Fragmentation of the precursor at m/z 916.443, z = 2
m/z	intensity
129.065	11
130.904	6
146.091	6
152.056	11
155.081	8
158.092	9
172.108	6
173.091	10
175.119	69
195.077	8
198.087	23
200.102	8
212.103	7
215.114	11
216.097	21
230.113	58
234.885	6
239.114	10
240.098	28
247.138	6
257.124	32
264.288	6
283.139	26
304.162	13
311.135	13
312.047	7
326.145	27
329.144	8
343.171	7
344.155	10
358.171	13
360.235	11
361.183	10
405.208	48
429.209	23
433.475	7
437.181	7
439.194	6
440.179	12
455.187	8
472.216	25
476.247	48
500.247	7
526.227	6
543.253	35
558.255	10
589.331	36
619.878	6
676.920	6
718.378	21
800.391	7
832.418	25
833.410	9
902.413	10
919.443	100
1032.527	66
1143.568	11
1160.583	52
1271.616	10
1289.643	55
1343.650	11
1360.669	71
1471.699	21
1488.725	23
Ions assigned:
- y1 +R, 175.119
- y2 +E, 304.162
- y3 +T, 405.208
- y4 +A, 476.247
- y5 +L, 589.331
- y6 +E, 718.378
- y7 +N, 832.418
- y8 +S, 919.443
- y9 +L, 1032.527
- y10 +Q, 1160.583
- y11 +E, 1289.643
- y12 +A, 1360.669
- y13 +Q, 1488.725
- b2 +(+43.01)-AT, 216.097
- b3 +Q, 344.155
- b4 +Q, 472.216
- b5 +A, 543.253
- y1-NH3, 158.092
- y8-NH3, 902.413
- y10-NH3, 1143.568
- y11-H2O, 1271.616
- y12-NH3, 1343.650
- y13-NH3, 1471.699
- y14-NH3(2+), 800.391
- b2-H2O, 198.087
- b3-H2O, 326.145
- b4-NH3, 455.187
- b5-NH3, 526.227
- int AT-H2O, 155.081
- int QA-CO, 172.108
- int AT, 173.091
- int QA, 200.102
- int TQ-H2O, 212.103
- int TQ, 230.113
- int QQ, 257.124
- int QAE-H2O, 311.135
- int QAE, 329.144
- int TQQ, 358.171
- int TQQA, 429.209
Peptide: (+43.01)-ATQQAEQLSNELATER
How sure: almost certain, 99%
PTMs: carbamylation on the N-terminus | Source protein: Myosin-11 (MYH11, P35749) | Residues the ladder does not order: A1-T2

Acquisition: Sample source (organism): Homo sapiens. The sample: material: lung tissue; clinical group: adjacent non-tumor lung; method: label-free LC-MS/MS, Q Exactive, basic reversed-phase fractionation; fraction: bRPLC fraction 05. The sample was digested using trypsin. Tandem mass spectra were obtained by HCD.